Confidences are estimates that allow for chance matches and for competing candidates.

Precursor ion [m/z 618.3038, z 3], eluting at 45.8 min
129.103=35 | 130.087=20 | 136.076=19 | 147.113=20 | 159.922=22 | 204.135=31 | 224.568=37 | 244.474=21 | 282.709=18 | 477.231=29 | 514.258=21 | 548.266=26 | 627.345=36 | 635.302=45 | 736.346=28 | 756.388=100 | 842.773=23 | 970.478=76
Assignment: DRELIEVDFTSAASDGK, 0.99
Modified residues: none; Formula: C78H125N21O31; Calculated mass: 1851.8850 Da; Error: +2.4 ppm; Share of listed intensity explained: 77%; Bond coverage: 10 of 16; Organism: Sordaria macrospora; Precursor neutral mass: 1851.890 Da; Stretches of unproven order: D1-L4, V7-D8, A13-D15
Ions assigned:
147.113 → y1
204.135 → y2
477.231 → y5
548.266 → y6
635.302 → y7
736.346 → y8
514.258 → b4
627.345 → b5
756.388 → b6
970.478 → b8
129.103 → y1-H2O
130.087 → y1-NH3

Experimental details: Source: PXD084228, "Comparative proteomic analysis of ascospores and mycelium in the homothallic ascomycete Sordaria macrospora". Taxon: Sordaria macrospora. Mycelium (liquid SWG, 4 days) or ascospores (solid SWG, 9-12 days) ground in liquid nitrogen, lysed; 12% SDS-PAGE lanes cut into 6 slices, in-gel digestion, C18 STAGE tips; nanoLC C18 on Q Exactive HF, data-dependent top-10 HCD. Conditions of this sample: genotype: wild type; medium: SWG medium. Proteins were cut into peptides with trypsin. Peptides were fragmented with HCD and the spectra were recorded on Q Exactive HF.